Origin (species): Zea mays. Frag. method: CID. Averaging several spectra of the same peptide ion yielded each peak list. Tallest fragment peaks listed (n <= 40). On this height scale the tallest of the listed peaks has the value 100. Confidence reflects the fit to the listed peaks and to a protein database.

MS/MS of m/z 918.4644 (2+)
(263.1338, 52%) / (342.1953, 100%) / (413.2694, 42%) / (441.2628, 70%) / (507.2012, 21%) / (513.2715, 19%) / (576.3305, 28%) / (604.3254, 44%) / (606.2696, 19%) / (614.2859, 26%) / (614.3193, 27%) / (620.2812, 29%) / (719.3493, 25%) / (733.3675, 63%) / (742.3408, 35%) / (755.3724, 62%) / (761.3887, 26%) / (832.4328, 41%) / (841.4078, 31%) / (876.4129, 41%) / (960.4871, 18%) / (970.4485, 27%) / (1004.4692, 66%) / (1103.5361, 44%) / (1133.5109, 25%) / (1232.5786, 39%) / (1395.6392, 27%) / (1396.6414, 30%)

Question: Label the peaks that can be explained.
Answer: {"y2": 263.1338, "y4": 513.2715, "y5": 614.3193, "y6": 761.3887, "y7": 876.4129, "y8": 1004.4692, "y9": 1103.5361, "y10": 1232.5786, "y11": 1395.6392, "b3": 342.1953, "b4": 441.2628, "b5": 604.3254, "b6": 733.3675, "b7": 832.4328, "b8": 960.4871, "a4": 413.2694, "a5": 576.3305, "int DVYE": 507.2012, "y11 M+1": 1396.6414}

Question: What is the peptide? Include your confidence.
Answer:
1. LIDVYEVQDFTHLPF (confident)